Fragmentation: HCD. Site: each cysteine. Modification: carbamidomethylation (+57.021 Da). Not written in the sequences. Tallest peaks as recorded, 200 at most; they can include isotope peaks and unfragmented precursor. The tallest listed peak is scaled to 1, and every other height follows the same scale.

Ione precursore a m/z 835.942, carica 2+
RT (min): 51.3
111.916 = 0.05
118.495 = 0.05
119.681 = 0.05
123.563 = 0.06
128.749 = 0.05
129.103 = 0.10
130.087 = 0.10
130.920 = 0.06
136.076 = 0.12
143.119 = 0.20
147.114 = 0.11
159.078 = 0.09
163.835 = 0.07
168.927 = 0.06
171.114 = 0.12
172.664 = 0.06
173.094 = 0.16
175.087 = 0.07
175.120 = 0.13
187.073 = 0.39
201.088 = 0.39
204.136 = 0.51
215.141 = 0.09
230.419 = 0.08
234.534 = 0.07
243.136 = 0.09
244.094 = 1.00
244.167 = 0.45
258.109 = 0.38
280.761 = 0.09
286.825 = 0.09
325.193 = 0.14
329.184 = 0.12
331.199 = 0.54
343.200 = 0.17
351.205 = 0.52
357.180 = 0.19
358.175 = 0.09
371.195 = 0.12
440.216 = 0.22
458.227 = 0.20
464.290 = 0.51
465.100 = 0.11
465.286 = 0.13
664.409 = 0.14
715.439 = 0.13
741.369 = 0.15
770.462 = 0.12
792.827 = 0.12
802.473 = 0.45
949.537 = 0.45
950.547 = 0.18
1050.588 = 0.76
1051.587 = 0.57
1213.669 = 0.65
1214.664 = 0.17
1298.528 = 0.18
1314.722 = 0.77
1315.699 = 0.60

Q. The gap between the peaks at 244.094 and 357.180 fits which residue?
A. The gap equals 113.086 and corresponds to leucine or isoleucine (L/I), which has a residue mass of 113.084.

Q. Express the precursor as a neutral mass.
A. Computed: 1669.869 Da. Method: (m/z − 1.00728) × 2.

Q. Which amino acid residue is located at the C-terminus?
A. K, that is, lysine.

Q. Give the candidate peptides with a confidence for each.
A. DAGLTYTFSGLTLSPK (99%)

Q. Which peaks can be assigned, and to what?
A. y1 (147.114) | y2 (244.167) | y3 (331.199) | y7 (715.439) | y8 (802.473) | y9 (949.537) | y10 (1050.588) | b2 (187.073) | b3 (244.094) | b4 (357.180) | b5 (458.227) | y1-H2O (129.103) | y1-NH3 (130.087) | b5-H2O (440.216) | a2 (159.078) | a4 (329.184) | internal GL-CO (143.119) | internal GL (171.114) | internal LT (215.141) | internal AGLT (343.200) | imm(Y) (136.076) | y9 13C (950.547) | y10 13C (1051.587)

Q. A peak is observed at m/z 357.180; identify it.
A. The ion at m/z 357.180 is b4, corresponding to the first 4 residues (DAGL), charge 1+.

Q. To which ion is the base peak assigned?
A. Peak at m/z 244.094, assigned b3: the first 3 residues (DAG), charge 1+.

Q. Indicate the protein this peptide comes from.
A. DNA oxidative demethylase ALKBH2 (ALKBH2, Q6NS38), residues 117 to 132.